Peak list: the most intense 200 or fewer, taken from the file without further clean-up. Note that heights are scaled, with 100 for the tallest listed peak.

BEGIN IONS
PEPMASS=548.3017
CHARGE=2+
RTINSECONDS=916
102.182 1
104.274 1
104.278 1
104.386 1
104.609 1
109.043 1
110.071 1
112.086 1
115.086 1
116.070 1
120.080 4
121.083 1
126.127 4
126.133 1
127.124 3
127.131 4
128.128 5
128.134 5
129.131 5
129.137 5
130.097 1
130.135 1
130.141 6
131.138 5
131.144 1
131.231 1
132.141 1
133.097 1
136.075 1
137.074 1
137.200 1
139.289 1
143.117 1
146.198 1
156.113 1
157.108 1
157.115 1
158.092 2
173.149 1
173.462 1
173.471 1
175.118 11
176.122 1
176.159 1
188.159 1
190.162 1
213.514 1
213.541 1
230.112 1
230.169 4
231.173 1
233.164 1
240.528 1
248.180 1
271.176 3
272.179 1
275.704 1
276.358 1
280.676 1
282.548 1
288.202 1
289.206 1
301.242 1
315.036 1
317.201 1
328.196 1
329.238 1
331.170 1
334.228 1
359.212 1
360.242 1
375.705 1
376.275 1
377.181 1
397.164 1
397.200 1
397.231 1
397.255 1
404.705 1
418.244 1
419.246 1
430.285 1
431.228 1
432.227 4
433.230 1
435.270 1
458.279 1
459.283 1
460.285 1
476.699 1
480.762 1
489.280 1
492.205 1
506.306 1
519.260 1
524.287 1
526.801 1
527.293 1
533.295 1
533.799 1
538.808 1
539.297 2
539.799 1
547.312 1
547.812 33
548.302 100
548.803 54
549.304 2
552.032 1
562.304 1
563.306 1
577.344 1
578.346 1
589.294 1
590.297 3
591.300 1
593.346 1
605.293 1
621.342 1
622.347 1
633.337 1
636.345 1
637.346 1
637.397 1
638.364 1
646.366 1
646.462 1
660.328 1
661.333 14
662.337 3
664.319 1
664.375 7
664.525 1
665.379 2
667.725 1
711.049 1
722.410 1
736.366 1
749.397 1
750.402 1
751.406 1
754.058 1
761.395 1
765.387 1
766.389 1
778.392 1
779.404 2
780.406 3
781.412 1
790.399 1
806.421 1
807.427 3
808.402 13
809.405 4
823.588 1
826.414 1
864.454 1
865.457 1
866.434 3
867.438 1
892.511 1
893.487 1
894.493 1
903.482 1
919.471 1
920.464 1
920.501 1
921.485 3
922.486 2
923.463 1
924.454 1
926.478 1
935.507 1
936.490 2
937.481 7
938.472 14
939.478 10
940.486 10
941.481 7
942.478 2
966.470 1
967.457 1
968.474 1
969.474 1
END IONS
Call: (tmt)-SDSAAFIR
Match confidence: very strong
PTMs: a TMT 6/10/11-plex tag on the N-terminus
Calculated monoisotopic mass: 1094.5923 Da
Precursor mass error: -3.2 ppm
Share of listed intensity explained: 69%
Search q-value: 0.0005
Protein match: Carboxylic ester hydrolase (CTHT_0020750, G0S3E7)
Protein positions: 561-568
Fragment ions:
mz,ion
548.302,p++
548.803,p++ iso1
661.333,b5
808.402,b6
175.118,y1
664.375,y6
130.141,reporter
128.128,reporter
129.137,reporter
129.131,reporter
128.134,reporter
131.138,reporter
120.080,imm F
230.169,whole tag
127.131,reporter
126.127,reporter
809.405,b6 iso1
432.227,b2
590.297,b4
921.485,b7
127.124,reporter
780.406,a6
662.337,b5 iso1
271.176,y2-NH3
665.379,y6 iso1
539.297,p-H2O++
922.486,b7 iso1
158.092,y1-NH3
549.304,p++ iso2
779.404,y7
418.244,y3-NH3
633.337,a5
539.799,p-H2O++ iso1
317.201,b1
519.260,b3
288.202,y2
577.344,y5
176.122,y1 iso1
893.487,a7
562.304,a4
781.412,a6 iso1
433.230,b2 iso1
506.306,y4
231.173,whole tag iso1
591.300,b4 iso1
894.493,a7 iso1
112.086,imm R-NH3
377.181,int(SAAF)
130.135,reporter
435.270,y3
157.108,y1-H2O
578.346,y5 iso1
272.179,y2-NH3 iso1
761.395,y7-H2O
563.306,a4 iso1
646.366,y6-H2O
132.141,reporter iso1
131.144,reporter
903.482,b7-H2O
489.280,y4-NH3
230.112,int(SAA)
419.246,y3-NH3 iso1
126.133,reporter
121.083,imm F iso1
Probably mixed in: (tmt)-VEYQGLR [z=2] - b2 458.279, b3 621.342, y5 636.345, b4 749.397, y6 765.387, b5 806.421

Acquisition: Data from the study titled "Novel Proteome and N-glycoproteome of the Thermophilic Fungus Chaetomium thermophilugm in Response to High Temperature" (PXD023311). The sample was prepared from Thermochaetoides thermophila. Conditions of this sample: strain: CGMCC 3.17990; material: mycelium; medium: CCM medium; time: 3 days growth; temperature: 30, 50 and 55 °C mixed in one TMT set; fraction: 2. Protease: trypsin. Instrument: Q Exactive Plus (fragmentation by HCD).